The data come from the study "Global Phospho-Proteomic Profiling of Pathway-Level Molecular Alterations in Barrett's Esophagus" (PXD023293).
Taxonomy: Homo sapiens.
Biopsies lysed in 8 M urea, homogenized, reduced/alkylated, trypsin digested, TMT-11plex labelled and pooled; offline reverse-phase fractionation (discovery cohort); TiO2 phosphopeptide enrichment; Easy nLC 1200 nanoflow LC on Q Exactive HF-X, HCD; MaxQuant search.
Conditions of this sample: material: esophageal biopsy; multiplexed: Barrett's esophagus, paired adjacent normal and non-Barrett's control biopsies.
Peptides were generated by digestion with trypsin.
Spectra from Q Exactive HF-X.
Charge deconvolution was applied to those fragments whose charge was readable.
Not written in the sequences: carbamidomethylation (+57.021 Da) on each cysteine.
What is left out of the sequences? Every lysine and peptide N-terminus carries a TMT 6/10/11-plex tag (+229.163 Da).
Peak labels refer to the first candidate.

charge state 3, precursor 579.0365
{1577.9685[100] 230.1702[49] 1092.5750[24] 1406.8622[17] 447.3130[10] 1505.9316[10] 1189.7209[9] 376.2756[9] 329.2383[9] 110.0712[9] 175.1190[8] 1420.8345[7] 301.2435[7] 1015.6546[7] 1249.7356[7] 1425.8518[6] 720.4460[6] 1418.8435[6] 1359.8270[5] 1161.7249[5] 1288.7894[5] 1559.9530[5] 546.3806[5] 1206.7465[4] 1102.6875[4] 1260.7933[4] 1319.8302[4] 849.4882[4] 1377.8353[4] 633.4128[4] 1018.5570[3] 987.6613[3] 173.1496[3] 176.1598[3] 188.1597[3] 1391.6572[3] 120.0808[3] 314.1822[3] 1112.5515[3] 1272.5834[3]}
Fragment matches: whole tag (230.1702); a1+ (301.2435); b1+ (329.2383); y1+ (376.2756); y2+ (447.3130); y3+ (546.3806); y4+ (633.4128); y5+ (720.4460); y6+ (849.4882); a5+ (987.6613); b5+ (1015.6546); b6+ (1102.6875); a7+ (1161.7249); b7+ (1189.7209); y7+ (1206.7465); a8+ (1260.7933); b8+ (1288.7894); y8+ (1319.8302); b9+ (1359.8270); y9+ (1406.8622)
Rank 1: VSIKESSVAK
Reliability: 0.99
Close rivals: none
Modified residues: only the fixed ones; Formula: C69[13C]12H142N15[15N]3O22; Calculated mass: 1734.0860 Da; Explained intensity: 44%; Bond coverage: 9 of 9; Protein match: MOB-like protein phocein (MOB4, Q9Y3A3); Position in protein: 146-155; Protein's organism: Homo sapiens; Stretches of unproven order: none